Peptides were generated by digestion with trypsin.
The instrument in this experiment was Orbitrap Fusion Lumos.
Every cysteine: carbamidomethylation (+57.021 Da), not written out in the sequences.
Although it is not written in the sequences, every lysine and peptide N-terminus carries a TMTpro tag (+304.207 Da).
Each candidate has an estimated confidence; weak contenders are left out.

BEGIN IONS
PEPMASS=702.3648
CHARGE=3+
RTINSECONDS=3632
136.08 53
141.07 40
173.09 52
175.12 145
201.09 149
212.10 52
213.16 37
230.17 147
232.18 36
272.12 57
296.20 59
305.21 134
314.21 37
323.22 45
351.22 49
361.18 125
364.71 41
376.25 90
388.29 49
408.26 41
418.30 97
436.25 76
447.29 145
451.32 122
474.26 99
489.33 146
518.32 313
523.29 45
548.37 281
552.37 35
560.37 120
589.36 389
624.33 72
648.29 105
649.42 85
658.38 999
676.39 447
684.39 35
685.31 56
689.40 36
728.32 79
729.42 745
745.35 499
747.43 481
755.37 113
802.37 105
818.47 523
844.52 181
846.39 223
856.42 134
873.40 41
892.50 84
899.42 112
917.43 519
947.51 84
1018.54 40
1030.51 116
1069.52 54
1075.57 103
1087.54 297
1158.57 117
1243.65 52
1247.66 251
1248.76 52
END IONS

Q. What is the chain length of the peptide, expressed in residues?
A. It contains 20 residues.

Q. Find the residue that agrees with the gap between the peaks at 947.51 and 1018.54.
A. The residue mass of alanine (A) is 71.04, which matches the gap of 71.03.

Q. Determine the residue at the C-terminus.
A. R (arginine).

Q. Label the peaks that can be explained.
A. 173.09 [internal AT], 175.12 [y_1], 201.09 [internal AE], 272.12 [internal AAE], 305.21 [tag ion], 361.18 [y_3], 376.25 [b_1], 447.29 [b_2], 518.32 [b_3], 589.36 [b_4], 648.29 [y_6], 658.38 [b_5-18], 676.39 [b_5], 728.32 [y_7-17], 729.42 [b_6-18], 745.35 [y_7], 747.43 [b_6], 818.47 [b_7], 846.39 [y_8], 856.42 [y_19-18(2+)], 899.42 [y_9-18], 917.43 [y_9], 947.51 [b_8], 1018.54 [b_9], 1030.51 [y_10], 1069.52 [y_11-18], 1075.57 [b_10], 1087.54 [y_11], 1158.57 [y_12]

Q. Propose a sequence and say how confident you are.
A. AAAASAAEAGIATPGTEGER, 99%

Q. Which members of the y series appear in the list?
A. y1, y3, y6, y7, y8, y9, y10, y11 and y12.

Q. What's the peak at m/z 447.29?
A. Ion: b_2. m/z: 447.29. Corresponds to the first 2 residues (AA), charge 1+.

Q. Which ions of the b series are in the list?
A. b1, b2, b3, b4, b5, b6, b7, b8, b9 and b10.

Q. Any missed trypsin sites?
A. Count: 0.